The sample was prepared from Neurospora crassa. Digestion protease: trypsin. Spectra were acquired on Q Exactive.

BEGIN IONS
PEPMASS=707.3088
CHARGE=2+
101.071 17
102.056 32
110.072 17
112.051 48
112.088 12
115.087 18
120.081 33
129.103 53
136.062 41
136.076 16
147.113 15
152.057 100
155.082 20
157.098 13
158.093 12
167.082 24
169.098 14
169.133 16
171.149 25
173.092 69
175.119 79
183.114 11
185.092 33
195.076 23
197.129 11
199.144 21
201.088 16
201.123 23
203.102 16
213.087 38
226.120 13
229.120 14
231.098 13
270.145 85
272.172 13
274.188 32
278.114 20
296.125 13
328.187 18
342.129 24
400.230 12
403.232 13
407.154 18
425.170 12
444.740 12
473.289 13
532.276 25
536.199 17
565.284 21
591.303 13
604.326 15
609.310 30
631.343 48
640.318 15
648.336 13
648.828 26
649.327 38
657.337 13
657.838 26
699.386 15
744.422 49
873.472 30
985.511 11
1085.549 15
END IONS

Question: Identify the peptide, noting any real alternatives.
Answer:
#1 ETT(ph)EEIVEEVR	0.98

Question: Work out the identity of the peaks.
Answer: 102.056 = a1 | 112.088 = immonium R-NH3 | 158.093 = y1-NH3 | 175.119 = y1 | 203.102 = a2 | 213.087 = b2-H2O | 231.098 = b2 | 274.188 = y2 | 403.232 = y3 | 532.276 = y4 | 631.343 = y5 | 744.422 = y6 | 873.472 = y7 | 1085.549 = y9-H3PO4

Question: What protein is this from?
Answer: Uncharacterized protein (NCU01597, Q1K563), residues 1614 to 1624.

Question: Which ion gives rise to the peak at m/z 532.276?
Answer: The signal at m/z 532.276 corresponds to y4, namely the last 4 residues (EEVR), charge 1+.